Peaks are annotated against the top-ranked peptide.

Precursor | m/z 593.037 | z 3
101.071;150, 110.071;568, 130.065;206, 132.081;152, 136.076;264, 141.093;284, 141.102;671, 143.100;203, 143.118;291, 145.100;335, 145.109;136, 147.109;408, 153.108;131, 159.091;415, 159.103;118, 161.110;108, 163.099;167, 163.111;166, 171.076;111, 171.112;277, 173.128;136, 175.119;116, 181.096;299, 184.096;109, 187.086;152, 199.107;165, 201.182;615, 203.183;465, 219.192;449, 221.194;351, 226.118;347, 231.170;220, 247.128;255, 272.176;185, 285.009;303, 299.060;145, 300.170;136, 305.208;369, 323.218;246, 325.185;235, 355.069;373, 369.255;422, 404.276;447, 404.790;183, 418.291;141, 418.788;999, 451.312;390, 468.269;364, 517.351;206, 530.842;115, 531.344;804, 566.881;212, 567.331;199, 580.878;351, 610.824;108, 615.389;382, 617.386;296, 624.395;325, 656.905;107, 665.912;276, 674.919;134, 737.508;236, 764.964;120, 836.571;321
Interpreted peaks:
  231.170 y_2 +LV
  737.508 b_1 +[iTRAQ8plex]-K[iTRAQ8plex]
  369.255 b_1++
  836.571 b_2 +V
  418.788 b_2++
  531.344 b_4++ +PQ
  580.878 b_5++ +V
  624.395 b_6++ +S
  674.919 b_7++ +T
  615.389 b_6-H2O++
  665.912 b_7-H2O++
  764.964 b_9-H2O++
  325.185 int VPQ
  101.071 imm(Q)
  305.208 whole tag
Sequence: [iTRAQ8plex]-K[iTRAQ8plex]VPQVSTPTLV
Match probability: 99%
Chemical formula: C67[13C]14H141N19[15N]2O22
Explained intensity: 30%
Bonds covered: 7 of 10
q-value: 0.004
Cleavage: one end was not made by the enzyme

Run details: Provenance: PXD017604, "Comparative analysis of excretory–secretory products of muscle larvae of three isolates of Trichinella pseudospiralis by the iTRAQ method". Sample origin: Trichinella pseudospiralis. For digestion, trypsin was used. For these measurements the instrument was Q Exactive.